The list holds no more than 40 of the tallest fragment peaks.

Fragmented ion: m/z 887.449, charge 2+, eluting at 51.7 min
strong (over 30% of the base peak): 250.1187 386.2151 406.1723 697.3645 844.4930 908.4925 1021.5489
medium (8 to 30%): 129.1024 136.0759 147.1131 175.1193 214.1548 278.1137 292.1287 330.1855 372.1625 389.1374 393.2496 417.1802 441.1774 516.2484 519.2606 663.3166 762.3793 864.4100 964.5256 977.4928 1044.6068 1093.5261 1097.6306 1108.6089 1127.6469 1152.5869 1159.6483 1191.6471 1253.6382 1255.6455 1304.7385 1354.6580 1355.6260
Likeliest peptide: NYQIM(ox)SIPTM(ox)AVFVK
Estimated probability: 99%
Formula: C80H128N18O23S2
Cleavages seen: 7 of 14
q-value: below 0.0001
Precursor neutral mass: 1772.883 Da
Residues whose order the peaks leave open: N1-Y2, S6-I7, P8-V12, F13-V14
Identified fragments: y1-H2O+ (129.1024) | imm. Y (136.0759) | y1+ (147.1131) | a2+ (250.1187) | b2+ (278.1137) | y3+ (393.2496) | b3+ (406.1723) | int. PTM(ox)A (417.1802) | int. PTM(ox)AV (516.2484) | b4+ (519.2606) | int. PTM(ox)AVF (663.3166) | y8-CH4SO+ (844.4930) | y8+ (908.4925) | y10-CH4SO+ (1044.6068) | y10+ (1108.6089) | y11-CH4SO+ (1191.6471) | y11+ (1255.6455) | y12-CH4SO+ (1304.7385)

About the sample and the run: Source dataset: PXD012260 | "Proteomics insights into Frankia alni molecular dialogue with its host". Sample from Frankia alni ACN14a. Experimental condition: strain: ACN14a. Digestion enzyme: trypsin. Acquisition instrument: Q Exactive.